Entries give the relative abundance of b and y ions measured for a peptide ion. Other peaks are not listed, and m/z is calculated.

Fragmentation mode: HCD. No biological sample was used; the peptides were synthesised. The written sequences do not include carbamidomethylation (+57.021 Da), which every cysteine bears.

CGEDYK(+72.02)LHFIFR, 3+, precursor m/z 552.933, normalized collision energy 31
mz=175.119 int=10000 = y1+
mz=218.059 int=94 = b2+
mz=291.674 int=72 = y4++
mz=322.187 int=3025 = y2+
mz=347.102 int=74 = b3+
mz=360.203 int=4141 = y5++
mz=416.745 int=2423 = y6++
mz=435.271 int=3416 = y3+
mz=516.803 int=6284 = y7++
mz=582.340 int=7700 = y4+
mz=598.335 int=6279 = y8++
mz=655.848 int=4490 = y9++
mz=719.399 int=8911 = y5+
mz=748.880 int=5186 = y11++
mz=832.483 int=6870 = y6+
mz=938.392 int=97 = b7+
mz=1032.599 int=1403 = y7+
mz=1195.662 int=731 = y8+
mz=1310.689 int=310 = y9+

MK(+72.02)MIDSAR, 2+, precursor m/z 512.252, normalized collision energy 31
mz=175.119 int=1740 = y1+
mz=246.156 int=661 = y2+
mz=332.164 int=4023 = b2+
mz=333.188 int=2710 = y3+
mz=346.673 int=3 = y6++
mz=425.196 int=89 = b7++
mz=446.731 int=981 = y7++
mz=448.215 int=2108 = y4+
mz=463.204 int=901 = b3+
mz=561.299 int=3354 = y5+
mz=576.288 int=103 = b4+
mz=692.340 int=10000 = y6+
mz=892.456 int=1442 = y7+

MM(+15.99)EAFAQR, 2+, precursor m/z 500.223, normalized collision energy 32
mz=175.119 int=4187 = y1+
mz=261.145 int=151 = y4++
mz=279.083 int=2379 = b2+
mz=303.178 int=1060 = y2+
mz=361.185 int=344 = y6++
mz=374.215 int=2156 = y3+
mz=408.126 int=1140 = b3+
mz=434.703 int=378 = y7++
mz=521.283 int=2832 = y4+
mz=592.320 int=3562 = y5+
mz=721.363 int=10000 = y6+
mz=868.398 int=1451 = y7+

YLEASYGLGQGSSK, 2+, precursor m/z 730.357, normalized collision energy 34
mz=147.113 int=5571 = y1+
mz=234.145 int=1251 = y2+
mz=277.155 int=8325 = b2+
mz=321.177 int=788 = y3+
mz=378.198 int=3838 = y4+
mz=406.197 int=2454 = b3+
mz=506.257 int=1168 = y5+
mz=563.278 int=7764 = y6+
mz=676.362 int=2330 = y7+
mz=733.384 int=10000 = y8+
mz=896.447 int=4961 = y9+
mz=897.435 int=1802 = b8+
mz=983.479 int=7480 = y10+
mz=1054.516 int=6880 = y11+
mz=1183.559 int=7520 = y12+
mz=1296.643 int=887 = y13+

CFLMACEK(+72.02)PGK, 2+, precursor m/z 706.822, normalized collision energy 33
mz=147.113 int=3774 = y1+
mz=204.134 int=6655 = y2+
mz=301.187 int=10000 = y3+
mz=501.303 int=3064 = y4+

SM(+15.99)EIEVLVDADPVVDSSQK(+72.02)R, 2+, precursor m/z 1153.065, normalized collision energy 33
mz=175.119 int=1237 = y1+
mz=235.075 int=1740 = b2+
mz=364.117 int=3325 = b3+
mz=477.201 int=1602 = b4+
mz=590.326 int=891 = y4+
mz=606.244 int=2014 = b5+
mz=677.358 int=2861 = y5+
mz=705.312 int=1669 = b6+
mz=792.385 int=1500 = y6+
mz=818.396 int=953 = b7+
mz=1087.574 int=10000 = y9+
mz=1109.549 int=1453 = y19++
mz=1202.601 int=2067 = y10+
mz=1273.638 int=2288 = y11+
mz=1388.665 int=4844 = y12+
mz=1487.734 int=2935 = y13+
mz=1600.818 int=3440 = y14+
mz=1699.886 int=771 = y15+
mz=1828.929 int=1527 = y16+

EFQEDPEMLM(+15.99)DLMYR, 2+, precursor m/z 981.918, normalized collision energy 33
mz=175.119 int=10000 = y1+
mz=277.118 int=1592 = b2+
mz=338.182 int=4436 = y2+
mz=405.177 int=2776 = b3+
mz=469.223 int=3044 = y3+
mz=582.307 int=7393 = y4+
mz=697.334 int=2456 = y5+
mz=844.369 int=3435 = y6+
mz=1314.589 int=4814 = y10+

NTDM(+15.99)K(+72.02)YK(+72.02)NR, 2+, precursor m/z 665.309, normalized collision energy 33
mz=175.119 int=7075 = y1+
mz=216.098 int=2996 = b2+
mz=289.162 int=3938 = y2+
mz=331.125 int=773 = b3+
mz=426.732 int=243 = y5++
mz=478.160 int=767 = b4+
mz=489.278 int=7046 = y3+
mz=500.250 int=884 = y6++
mz=652.341 int=10000 = y4+
mz=678.276 int=308 = b5+
mz=852.457 int=5928 = y5+
mz=999.493 int=2186 = y6+
mz=1114.520 int=3689 = y7+
mz=1215.567 int=253 = y8+

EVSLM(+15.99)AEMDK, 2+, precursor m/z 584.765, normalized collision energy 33
mz=147.113 int=6934 = y1+
mz=229.118 int=3655 = b2+
mz=262.140 int=6733 = y2+
mz=316.150 int=1057 = b3+
mz=393.180 int=3735 = y3+
mz=522.223 int=2917 = y4+
mz=593.260 int=7510 = y5+
mz=740.295 int=10000 = y6+
mz=853.379 int=1781 = y7+
mz=940.411 int=9019 = y8+

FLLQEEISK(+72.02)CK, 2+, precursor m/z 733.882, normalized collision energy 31
mz=147.113 int=7090 = y1+
mz=261.160 int=10000 = b2+
mz=374.244 int=829 = b3+
mz=502.302 int=176 = b4+
mz=603.805 int=1531 = y9++
mz=631.345 int=2034 = b5+
mz=660.829 int=145 = b10++
mz=760.388 int=647 = b6+
mz=965.461 int=1224 = y7+
mz=1320.650 int=151 = b10+

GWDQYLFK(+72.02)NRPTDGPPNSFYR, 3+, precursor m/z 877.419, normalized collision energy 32
mz=175.119 int=7109 = y1+
mz=244.108 int=10000 = b2+
mz=338.182 int=238 = y2+
mz=359.135 int=2603 = b3+
mz=440.719 int=301 = y7++
mz=469.230 int=476 = y8++
mz=485.251 int=1851 = y3+
mz=487.194 int=943 = b4+
mz=555.766 int=421 = b8++
mz=572.283 int=123 = y4+
mz=625.794 int=654 = y11++
mz=650.257 int=1128 = b5+
mz=703.844 int=947 = y12++
mz=739.365 int=119 = b11++
mz=760.866 int=1041 = y13++
mz=763.341 int=931 = b6+
mz=783.378 int=293 = y6+
mz=789.889 int=653 = b12++
mz=847.402 int=781 = b13++
mz=860.924 int=1890 = y14++
mz=934.458 int=6470 = y15++
mz=937.453 int=6875 = y8+
mz=991.000 int=5547 = y16++
mz=1052.480 int=292 = y9+
mz=1072.532 int=4849 = y17++
mz=1110.526 int=934 = b8+
mz=1136.561 int=880 = y18++
mz=1153.527 int=1212 = y10+
mz=1194.074 int=1395 = y19++
mz=1250.580 int=581 = y11+
mz=1380.670 int=517 = b10+

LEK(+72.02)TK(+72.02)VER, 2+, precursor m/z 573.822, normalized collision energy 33
mz=175.119 int=2448 = y1+
mz=243.134 int=2041 = b2+
mz=302.177 int=618 = y4++
mz=304.162 int=1591 = y2+
mz=352.701 int=154 = y5++
mz=403.230 int=2340 = y3+
mz=443.250 int=1411 = b3+
mz=452.759 int=1768 = y6++
mz=517.280 int=317 = y7++
mz=603.346 int=3362 = y4+
mz=704.394 int=8457 = y5+
mz=904.510 int=10000 = y6+
mz=1033.552 int=3418 = y7+

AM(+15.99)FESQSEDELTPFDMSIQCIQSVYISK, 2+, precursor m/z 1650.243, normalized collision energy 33
mz=147.113 int=2031 = y1+
mz=219.080 int=5864 = b2+
mz=234.145 int=6523 = y2+
mz=347.229 int=4719 = y3+
mz=366.148 int=4365 = b3+
mz=495.191 int=3074 = b4+
mz=510.292 int=10000 = y4+
mz=582.223 int=4597 = b5+
mz=609.361 int=2437 = y5+
mz=696.393 int=5273 = y6+
mz=824.451 int=4587 = y7+

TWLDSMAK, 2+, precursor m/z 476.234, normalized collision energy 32
mz=147.113 int=2756 = y1+
mz=218.150 int=1747 = y2+
mz=288.134 int=4290 = b2+
mz=349.190 int=591 = y3+
mz=425.710 int=109 = y7++
mz=436.222 int=2113 = y4+
mz=516.245 int=276 = b4+
mz=551.249 int=2059 = y5+
mz=664.333 int=10000 = y6+
mz=734.318 int=163 = b6+
mz=850.413 int=958 = y7+